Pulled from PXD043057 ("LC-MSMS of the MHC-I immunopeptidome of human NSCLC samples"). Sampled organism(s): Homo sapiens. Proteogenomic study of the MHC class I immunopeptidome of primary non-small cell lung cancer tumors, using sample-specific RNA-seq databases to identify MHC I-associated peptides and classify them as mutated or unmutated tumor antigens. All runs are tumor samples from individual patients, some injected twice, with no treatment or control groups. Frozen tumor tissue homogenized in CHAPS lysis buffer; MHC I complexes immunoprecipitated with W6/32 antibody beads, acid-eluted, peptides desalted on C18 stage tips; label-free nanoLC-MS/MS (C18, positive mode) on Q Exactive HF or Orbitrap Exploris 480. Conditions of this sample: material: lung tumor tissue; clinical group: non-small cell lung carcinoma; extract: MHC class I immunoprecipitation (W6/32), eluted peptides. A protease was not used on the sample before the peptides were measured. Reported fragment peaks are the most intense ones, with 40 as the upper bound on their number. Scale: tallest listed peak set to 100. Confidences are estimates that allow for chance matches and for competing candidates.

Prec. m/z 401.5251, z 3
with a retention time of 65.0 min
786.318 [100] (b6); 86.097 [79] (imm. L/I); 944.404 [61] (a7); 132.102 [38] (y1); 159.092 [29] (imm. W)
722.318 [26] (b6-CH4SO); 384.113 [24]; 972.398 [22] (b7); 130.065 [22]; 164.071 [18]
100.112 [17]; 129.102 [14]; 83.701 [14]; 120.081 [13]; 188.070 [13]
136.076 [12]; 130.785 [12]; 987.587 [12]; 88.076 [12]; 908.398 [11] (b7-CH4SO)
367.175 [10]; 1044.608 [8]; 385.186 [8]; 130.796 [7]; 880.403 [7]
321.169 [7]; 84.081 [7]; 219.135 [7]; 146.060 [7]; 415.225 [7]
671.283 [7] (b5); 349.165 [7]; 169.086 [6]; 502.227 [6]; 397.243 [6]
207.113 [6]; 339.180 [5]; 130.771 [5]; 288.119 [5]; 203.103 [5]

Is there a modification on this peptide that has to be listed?
Yes. The peptide carries the following: oxidation on M5.

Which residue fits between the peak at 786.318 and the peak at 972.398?
A gap of 186.080 fits tryptophan (W), residue mass 186.079.

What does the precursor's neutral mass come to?
The value is 1201.553 Da, the product of (m/z − 1.00728) and 3.

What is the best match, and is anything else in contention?
HRTEM(+15.99)DWVL
Match confidence: secure

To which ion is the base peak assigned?
m/z 786.318 is assigned as b6, that is, the first 6 residues (HRTEMD), charge 1+.

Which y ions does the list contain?
y1.

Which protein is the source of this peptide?
Heterogeneous nuclear ribonucleoprotein F (HNRNPF, P52597), residues 89 to 97.